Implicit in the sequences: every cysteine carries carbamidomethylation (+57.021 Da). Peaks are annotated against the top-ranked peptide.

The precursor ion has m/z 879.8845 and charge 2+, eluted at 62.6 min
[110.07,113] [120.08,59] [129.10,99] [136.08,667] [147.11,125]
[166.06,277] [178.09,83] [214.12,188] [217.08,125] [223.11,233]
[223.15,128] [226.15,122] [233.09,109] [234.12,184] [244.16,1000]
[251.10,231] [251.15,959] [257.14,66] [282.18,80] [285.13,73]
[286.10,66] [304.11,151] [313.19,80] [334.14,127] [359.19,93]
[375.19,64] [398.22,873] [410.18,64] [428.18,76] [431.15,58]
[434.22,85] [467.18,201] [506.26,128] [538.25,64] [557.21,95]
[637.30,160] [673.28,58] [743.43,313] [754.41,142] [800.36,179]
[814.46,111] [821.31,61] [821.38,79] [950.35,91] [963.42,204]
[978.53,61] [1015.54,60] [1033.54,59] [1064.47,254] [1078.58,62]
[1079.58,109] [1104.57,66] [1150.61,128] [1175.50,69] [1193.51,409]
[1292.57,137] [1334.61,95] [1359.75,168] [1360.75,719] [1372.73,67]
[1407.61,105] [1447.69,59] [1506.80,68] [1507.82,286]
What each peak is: 244.16 y2 | 136.08 imm Y | 1193.51 y9 | 1064.47 y8 | 223.11 a2 | 251.10 b2 | 963.42 y7 | 467.18 b4 | 800.36 y6 | 637.30 y5 | 304.11 internal-STD | 1292.57 y10 | 506.26 y4 | 334.14 b3-H2O | 147.11 y1 | 226.15 y2-H2O | 233.09 b2-H2O | 1407.61 y11 | 129.10 y1-H2O | 557.21 internal-YMFD | 359.19 y3 | 428.18 internal-TYY | 1175.50 y9-H2O | 286.10 internal-STD-H2O | 120.08 imm F
Peptide: YSTDVETYYMFDPK (confident, 99%)
Chemical formula: C81H111N15O27S | Theoretical neutral mass: 1757.7495 Da | Precursor error: +2.8 ppm | Backbone bonds with an ion: 12 of 13 | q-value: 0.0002 | Protein: VWFA domain-containing protein (LOC116307829, A0A6P8J883) | Order not shown by the fragments: Y1-S2
Likely interfering peptide: IHFPLATYAPVISAEK (2+), giving 251.15 b2 | 398.22 b3 | 434.22 y4 | 743.43 y7 | 814.46 y8 | 1078.58 y10 | 1359.75 y13

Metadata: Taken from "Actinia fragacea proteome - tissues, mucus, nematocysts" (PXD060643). Sample origin: Actinia fragacea. Conditions of this sample: material: nematocysts; extract: SDT buffer protein extract, trypsin digest. Digest: trypsin. Tandem mass spectra were obtained on Q Exactive HF.